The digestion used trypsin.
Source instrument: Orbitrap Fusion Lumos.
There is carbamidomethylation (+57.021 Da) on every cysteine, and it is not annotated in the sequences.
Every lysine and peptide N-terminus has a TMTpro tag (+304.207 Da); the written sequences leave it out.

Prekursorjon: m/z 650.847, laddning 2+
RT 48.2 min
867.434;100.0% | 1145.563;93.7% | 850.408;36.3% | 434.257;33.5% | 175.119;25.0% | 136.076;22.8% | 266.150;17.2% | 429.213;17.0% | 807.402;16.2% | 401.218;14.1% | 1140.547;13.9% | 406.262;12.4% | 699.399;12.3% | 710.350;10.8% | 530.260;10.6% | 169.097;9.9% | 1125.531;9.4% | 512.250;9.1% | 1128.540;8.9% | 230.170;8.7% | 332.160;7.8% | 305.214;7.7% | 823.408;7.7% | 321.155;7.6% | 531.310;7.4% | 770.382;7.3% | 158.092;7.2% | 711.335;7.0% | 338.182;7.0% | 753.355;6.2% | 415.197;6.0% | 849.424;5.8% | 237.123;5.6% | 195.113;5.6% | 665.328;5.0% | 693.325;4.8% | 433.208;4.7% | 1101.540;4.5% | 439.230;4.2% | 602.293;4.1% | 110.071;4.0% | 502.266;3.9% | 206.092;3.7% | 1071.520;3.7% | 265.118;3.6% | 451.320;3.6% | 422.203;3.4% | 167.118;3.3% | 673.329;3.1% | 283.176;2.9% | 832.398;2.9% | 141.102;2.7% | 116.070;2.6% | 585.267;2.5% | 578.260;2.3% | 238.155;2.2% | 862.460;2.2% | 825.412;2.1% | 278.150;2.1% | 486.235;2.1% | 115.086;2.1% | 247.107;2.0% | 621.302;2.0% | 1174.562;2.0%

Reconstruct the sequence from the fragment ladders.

The precursor appears at m/z 650.847 with charge 2+; its neutral mass is 1299.679 Da.

y series, C-terminal residue first, counted from water plus a proton (19.018):
y1 175.119: +156.101 = R
y2 338.182: +163.063 = Y
y3 439.230: +101.048 = T
y4 602.293: +163.063 = Y
y5 673.329: +71.036 = A
y6 770.382: +97.053 = P
y7 867.434: +97.052 = P
Difference between MH+ and the last y ion: 433.25 = E with the terminal +304.21

b series (read from the N-terminus; start 1.007, a proton):
b1 434.257: +433.250 = E with the terminal +304.21
b2 531.310: +97.053 = P
b4 699.399: +168.089 = a mass that would fit A + P
b5 862.460: +163.061 = Y
End of the b ladder to MH+ - H2O: 420.22 = a gap of unknown composition

The peptide assignment is EPPAYTYR, for which the calculated mass is 1299.678 Da.

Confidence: 99%
Labelled peaks:
- y(1), 175.119
- y(2), 338.182
- y(3), 439.230
- y(4), 602.293
- y(5), 673.329
- y(6), 770.382
- y(7), 867.434
- b(1), 434.257
- b(2), 531.310
- b(4), 699.399
- b(5), 862.460
- y(1)-NH3, 158.092
- y(2)-NH3, 321.155
- y(3)-NH3, 422.203
- y(4)-NH3, 585.267
- y(6)-NH3, 753.355
- y(7)-H2O, 849.424
- y(7)-NH3, 850.408
- a(1), 406.262
- internal-PA-CO, 141.102
- internal-PP-CO, 167.118
- internal-PA, 169.097
- internal-PP, 195.113
- internal-YT-CO, 237.123
- internal-YT-H2O, 247.107
- internal-YT, 265.118
- internal-PPA, 266.150
- internal-PAY, 332.160
- internal-PPAY, 429.213
- internal-PAYT, 433.208
- internal-PPAYT, 530.260
- internal-PPAYTY, 693.325
- immonium Y, 136.076
- cleaved tag, 305.214